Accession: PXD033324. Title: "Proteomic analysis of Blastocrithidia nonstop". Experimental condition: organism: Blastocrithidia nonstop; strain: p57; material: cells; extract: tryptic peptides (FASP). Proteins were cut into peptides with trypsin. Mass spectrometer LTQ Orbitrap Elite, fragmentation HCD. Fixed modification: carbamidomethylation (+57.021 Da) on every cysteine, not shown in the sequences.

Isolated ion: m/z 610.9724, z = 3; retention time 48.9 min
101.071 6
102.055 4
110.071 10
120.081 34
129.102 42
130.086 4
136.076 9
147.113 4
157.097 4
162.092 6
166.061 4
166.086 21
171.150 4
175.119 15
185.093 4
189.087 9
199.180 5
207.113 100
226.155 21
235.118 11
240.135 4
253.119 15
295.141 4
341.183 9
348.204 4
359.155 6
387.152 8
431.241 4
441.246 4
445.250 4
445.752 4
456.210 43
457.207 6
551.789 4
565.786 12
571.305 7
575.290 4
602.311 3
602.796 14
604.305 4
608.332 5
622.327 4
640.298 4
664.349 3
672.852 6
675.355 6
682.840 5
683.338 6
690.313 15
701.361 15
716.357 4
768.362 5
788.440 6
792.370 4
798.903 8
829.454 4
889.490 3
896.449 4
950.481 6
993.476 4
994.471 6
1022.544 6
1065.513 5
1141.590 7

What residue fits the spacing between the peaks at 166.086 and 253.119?
Here the gap is 87.033, a match for serine (S) with its residue mass of 87.032.

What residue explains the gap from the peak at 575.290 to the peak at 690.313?
Observed difference: 115.023. Matching residue: aspartate (D). Residue mass: 115.027.

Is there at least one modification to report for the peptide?
The answer is no.

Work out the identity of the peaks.
166.086 is y1 +F, 253.119 is y2 +S, 604.305 is y5 +HLT, 701.361 is y6 +P, 829.454 is y7 +K, 1141.590 is y10 +PSQ, 571.305 is y10(2+), 798.903 is y14(2+), 575.290 is b5, 690.313 is b6 +D, 565.786 is b10(2+), 682.840 is b12(2+) +PH, 683.338 is y6-18, 207.113 is a2, 157.097 is int(PS-28), 185.093 is int(PS), 189.087 is int(TS), 226.155 is int(PK), 235.118 is int(PH), 341.183 is int(PKD), 348.204 is int(PHL), 359.155 is int(KDD), 441.246 is int(PSQK), 456.210 is int(PKDD), 640.298 is int(PKDDPS), 675.355 is int(PSQKPH), 101.071 is immonium Q, 110.071 is immonium H, 120.081 is immonium F

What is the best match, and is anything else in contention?
SFPKDDPSQKPHLTSF
Conf.: confident